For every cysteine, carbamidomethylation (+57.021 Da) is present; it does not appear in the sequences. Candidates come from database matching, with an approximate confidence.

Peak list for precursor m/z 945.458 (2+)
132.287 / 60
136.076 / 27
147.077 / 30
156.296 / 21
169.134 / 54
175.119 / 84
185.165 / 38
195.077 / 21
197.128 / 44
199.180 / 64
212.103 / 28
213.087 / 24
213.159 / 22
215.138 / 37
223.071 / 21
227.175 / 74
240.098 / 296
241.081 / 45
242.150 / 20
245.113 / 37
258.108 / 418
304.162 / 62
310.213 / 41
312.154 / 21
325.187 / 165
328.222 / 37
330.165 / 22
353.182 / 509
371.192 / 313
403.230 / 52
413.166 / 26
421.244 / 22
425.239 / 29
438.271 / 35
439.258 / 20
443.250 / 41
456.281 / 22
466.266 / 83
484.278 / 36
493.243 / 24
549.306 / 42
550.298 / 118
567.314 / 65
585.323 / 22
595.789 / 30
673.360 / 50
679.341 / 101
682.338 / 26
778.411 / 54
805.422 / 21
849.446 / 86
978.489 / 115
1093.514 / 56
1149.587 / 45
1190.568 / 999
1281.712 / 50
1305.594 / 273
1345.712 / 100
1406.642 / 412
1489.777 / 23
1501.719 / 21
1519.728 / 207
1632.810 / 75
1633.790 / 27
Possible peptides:
1. EQLLTDPDEAVEFVER (99%)
Elemental formula: C82H128N20O31 | Calculated monoisotopic mass: 1888.9054 Da | Intensity explained: 83% | Cleavages seen: 14 of 15
Assignments:
175.119	y1
197.128	LT-H2O internal
199.180	LL-CO internal
213.087	DP internal
215.138	LT internal
227.175	LL internal
240.098	b2-H2O
241.081	b2-NH3
242.150	QL internal
258.108	b2
304.162	y2
310.213	LLT-H2O internal
312.154	LTD-H2O internal
328.222	LLT internal
330.165	LTD internal
353.182	b3-H2O
371.192	b3
403.230	y3
413.166	PDEA internal
443.250	LLTD internal
456.281	a4
466.266	b4-H2O
484.278	b4
550.298	y4
567.314	b5-H2O
585.323	b5
595.789	y10++
679.341	y5
682.338	b6-H2O
778.411	y6
849.446	y7
978.489	y8
1093.514	y9
1190.568	y10
1305.594	y11
1406.642	y12
1501.719	y13-H2O
1519.728	y13
1632.810	y14

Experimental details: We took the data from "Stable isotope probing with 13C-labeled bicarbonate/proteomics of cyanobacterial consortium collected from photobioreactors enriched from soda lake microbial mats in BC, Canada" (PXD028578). Species: Phormidium sp. OSCR. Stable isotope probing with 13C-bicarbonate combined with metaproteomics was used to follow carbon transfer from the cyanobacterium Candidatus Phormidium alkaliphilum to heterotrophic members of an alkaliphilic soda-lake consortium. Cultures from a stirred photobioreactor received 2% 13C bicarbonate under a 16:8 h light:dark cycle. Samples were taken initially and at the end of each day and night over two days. The sample: material: cell pellet; treatment: 13C-bicarbonate (2% 13C); setting: stirred photobioreactor, 16:8 h light:dark. The proteins had been digested by trypsin. Run on Q Exactive, fragmented with HCD.